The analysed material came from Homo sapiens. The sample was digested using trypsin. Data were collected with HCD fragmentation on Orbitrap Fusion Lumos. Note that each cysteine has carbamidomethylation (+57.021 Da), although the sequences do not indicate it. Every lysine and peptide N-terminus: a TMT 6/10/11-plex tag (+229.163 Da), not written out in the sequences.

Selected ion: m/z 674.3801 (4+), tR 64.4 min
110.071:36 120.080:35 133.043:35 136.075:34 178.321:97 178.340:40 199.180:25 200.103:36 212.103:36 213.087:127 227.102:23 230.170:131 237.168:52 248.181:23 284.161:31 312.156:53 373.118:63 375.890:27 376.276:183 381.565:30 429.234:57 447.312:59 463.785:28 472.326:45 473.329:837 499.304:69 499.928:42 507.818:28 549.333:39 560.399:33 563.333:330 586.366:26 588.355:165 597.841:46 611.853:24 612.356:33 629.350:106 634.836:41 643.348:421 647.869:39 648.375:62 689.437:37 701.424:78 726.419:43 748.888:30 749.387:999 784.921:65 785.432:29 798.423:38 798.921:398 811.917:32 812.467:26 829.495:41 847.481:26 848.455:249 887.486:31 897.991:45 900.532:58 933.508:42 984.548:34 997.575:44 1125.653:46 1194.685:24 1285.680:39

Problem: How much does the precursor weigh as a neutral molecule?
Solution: 2693.491 Da, where the mass equals 4 times (m/z − 1.00728).

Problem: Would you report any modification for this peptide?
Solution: No.

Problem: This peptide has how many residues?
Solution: A total of 20 residues.

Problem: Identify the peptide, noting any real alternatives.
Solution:
* RVQIEAAQCPDVVVAQIDPK (confident)

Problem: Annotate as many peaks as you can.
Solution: 376.276 y1+; 473.329 y2+; 237.168 y2++; 588.355 y3+; 829.495 y5+; 900.532 y6+; 785.432 y12++; 463.785 b6++; 499.304 b7++; 1125.653 b8+; 563.333 b8++; 1285.680 b9+; 643.348 b9++; 749.387 b11++; 798.921 b12++; 848.455 b13++; 897.991 b14++; 933.508 b15++; 812.467 y5-NH3+; 648.375 y10-NH3++; 634.836 b9-NH3++; 200.103 internal AQ; 213.087 internal PD; 312.156 internal PDV; 373.118 internal CPD; 133.043 Imm-C(cam); 230.170 tag ion